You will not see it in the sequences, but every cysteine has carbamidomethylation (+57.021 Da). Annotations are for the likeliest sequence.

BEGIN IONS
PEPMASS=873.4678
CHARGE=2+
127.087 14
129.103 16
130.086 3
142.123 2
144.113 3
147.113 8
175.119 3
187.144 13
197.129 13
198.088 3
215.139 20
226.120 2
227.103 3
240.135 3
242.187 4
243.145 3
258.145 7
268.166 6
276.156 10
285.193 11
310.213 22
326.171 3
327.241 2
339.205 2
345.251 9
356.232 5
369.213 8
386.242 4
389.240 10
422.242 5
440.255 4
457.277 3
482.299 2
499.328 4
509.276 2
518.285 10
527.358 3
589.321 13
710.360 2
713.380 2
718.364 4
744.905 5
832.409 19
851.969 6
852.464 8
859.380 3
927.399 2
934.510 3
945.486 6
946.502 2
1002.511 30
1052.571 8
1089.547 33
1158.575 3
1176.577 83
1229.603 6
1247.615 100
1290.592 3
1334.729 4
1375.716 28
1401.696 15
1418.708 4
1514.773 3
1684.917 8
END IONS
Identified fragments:
147.11 y1 +K
276.16 y2 +E
389.24 y3 +I
518.29 y4 +E
589.32 y5 +A
718.36 y6 +E
832.41 y7 +N
945.49 y8 +L
1002.51 y9 +G
1089.55 y10 +S
1176.58 y11 +S
1247.62 y12 +A
1418.71 y13 +K(carb)
215.14 b2 +IT
499.33 b4 +IK(carb)
129.10 y1-H2O
130.09 y1-NH3
258.15 y2-H2O
1158.58 y11-H2O
1229.60 y12-H2O
1401.70 y13-NH3
1514.77 y14-NH3
197.13 b2-H2O
310.21 b3-H2O
482.30 b4-NH3
187.14 a2
243.15 internal K(carb)A
285.19 internal IK(carb)
356.23 internal IK(carb)A
386.24 internal TIK(carb)
457.28 internal TIK(carb)A
Top hit: ITIK(carb)ASSGLNEAEIEK
Est. probability: 90%
Modified residues: carbamylation on K4
Molecular formula: C74H128N20O28
Bonds covered: 14 of 15
Protein: Chaperone protein DnaK (dnaK, A0A156Q0I9)
Residues: 499-514
Protein's organism: Enterobacter cloacae
Neutral mass: 1744.921 Da
Order not shown by the fragments: I1-T2

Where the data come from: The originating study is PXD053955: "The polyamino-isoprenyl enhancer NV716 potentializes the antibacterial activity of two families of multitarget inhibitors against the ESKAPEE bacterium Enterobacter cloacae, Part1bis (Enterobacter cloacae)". The sample originates from Enterobacter cloacae. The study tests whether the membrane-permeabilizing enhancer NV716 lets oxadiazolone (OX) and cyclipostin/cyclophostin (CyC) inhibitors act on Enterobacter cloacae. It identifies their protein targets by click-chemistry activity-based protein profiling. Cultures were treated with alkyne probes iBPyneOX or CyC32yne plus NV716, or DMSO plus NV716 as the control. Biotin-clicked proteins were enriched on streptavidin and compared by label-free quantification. Proteins were cut into peptides with trypsin. The peptides were measured on Q Exactive Plus. Where isotope peaks gave a fragment's charge, it was converted to its singly charged m/z.